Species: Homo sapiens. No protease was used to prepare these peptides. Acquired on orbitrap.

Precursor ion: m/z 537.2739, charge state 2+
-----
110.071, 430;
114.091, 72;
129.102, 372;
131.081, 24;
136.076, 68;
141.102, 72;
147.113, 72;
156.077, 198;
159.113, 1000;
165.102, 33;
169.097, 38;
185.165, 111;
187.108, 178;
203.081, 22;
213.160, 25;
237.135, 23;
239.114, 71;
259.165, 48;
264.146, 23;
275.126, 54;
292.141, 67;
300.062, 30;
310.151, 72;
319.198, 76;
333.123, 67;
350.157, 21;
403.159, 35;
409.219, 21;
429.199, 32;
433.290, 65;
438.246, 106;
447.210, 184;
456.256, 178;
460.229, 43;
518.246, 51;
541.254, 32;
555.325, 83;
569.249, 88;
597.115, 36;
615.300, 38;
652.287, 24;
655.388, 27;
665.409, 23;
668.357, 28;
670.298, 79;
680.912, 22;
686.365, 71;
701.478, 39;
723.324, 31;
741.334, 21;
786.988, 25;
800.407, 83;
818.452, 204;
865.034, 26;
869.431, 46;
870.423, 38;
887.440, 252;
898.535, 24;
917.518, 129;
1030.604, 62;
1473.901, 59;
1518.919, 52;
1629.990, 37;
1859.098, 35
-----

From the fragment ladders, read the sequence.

Precursor record: m/z 537.2739 | charge 2+ | neutral mass 1072.533 Da.

y series, C-terminal residue first, counted from water plus a proton (19.018):
y1 147.113: +128.095 = K
y3 319.198: +172.085 = a gap that fits A + T (order open)
y4 456.256: +137.058 = H
y5 555.325: +99.069 = V
y6 686.365: +131.040 = M
y7 800.407: +114.042 = N
y8 887.440: +87.033 = S
The gap from the last y ion to the whole peptide (MH+) is 186.10, which corresponds to a gap that fits S + V (order open)

These steps get as far as <186.10>SNMVH<172.085>K, leaving the gaps open.

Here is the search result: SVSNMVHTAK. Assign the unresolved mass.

186.10 = SV (calculated 186.100)
172.085 = TA (calculated 172.085)
Its calculated mass is 1072.534 Da, and the precursor gives 1072.533.

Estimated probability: 0.99
Annotation: {"110.071": "immonium H", "129.102": "y1-H2O", "147.113": "y1", "159.113": "a2", "169.097": "b2-H2O", "187.108": "b2", "237.135": "internal VH", "239.114": "internal HT", "292.141": "internal HTA-H2O", "310.151": "internal HTA", "319.198": "y3", "333.123": "internal SNM", "409.219": "internal VHTA", "438.246": "y4-H2O", "456.256": "y4", "555.325": "y5", "668.357": "y6-H2O", "686.365": "y6", "800.407": "y7", "869.431": "y8-H2O", "887.440": "y8"}